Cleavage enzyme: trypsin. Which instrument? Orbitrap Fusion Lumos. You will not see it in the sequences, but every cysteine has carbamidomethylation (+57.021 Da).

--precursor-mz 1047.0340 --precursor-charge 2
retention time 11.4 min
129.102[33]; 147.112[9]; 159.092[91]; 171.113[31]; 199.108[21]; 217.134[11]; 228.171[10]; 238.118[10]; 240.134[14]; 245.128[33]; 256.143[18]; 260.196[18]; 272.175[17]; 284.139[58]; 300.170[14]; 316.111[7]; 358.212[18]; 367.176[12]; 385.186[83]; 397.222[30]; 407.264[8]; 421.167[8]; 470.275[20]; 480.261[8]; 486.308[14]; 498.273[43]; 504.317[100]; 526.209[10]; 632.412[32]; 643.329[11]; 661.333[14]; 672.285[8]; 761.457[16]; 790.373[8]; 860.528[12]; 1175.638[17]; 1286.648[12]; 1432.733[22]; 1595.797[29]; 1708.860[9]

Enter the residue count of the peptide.
17 amino acid residues.

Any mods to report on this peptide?
The answer is no.

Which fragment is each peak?
y1	147.11
y2	260.20
y3	407.26
y4	504.32
y5	632.41
y6	761.46
y7	860.53
y10	1175.64
y12	1432.73
y13	1595.80
y14	1708.86
b2	199.11
b3	385.19
b4	498.27
b5	661.33
b6	790.37
y1-H2O	129.10
y4-H2O	486.31
y11-NH3	1286.65
b3-H2O	367.18
b4-H2O	480.26
b5-H2O	643.33
a2	171.11
a4	470.28
internal PF-CO	217.13
internal PF	245.13
internal PW-CO	256.14
internal WL-CO	272.18
internal PW	284.14
internal WL	300.17
internal EGE	316.11
internal PFI	358.21
internal PWL	397.22
immonium W	159.09

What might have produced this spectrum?
TPWLYEQEGEVEKPFIK
Match confidence: very high

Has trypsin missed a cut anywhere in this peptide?
Zero.

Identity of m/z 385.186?
m/z 385.186 represents b3, namely the first 3 residues (TPW), charge 1+.

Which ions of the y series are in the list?
y1, y2, y3, y4, y5, y6, y7, y10, y12, y13 and y14.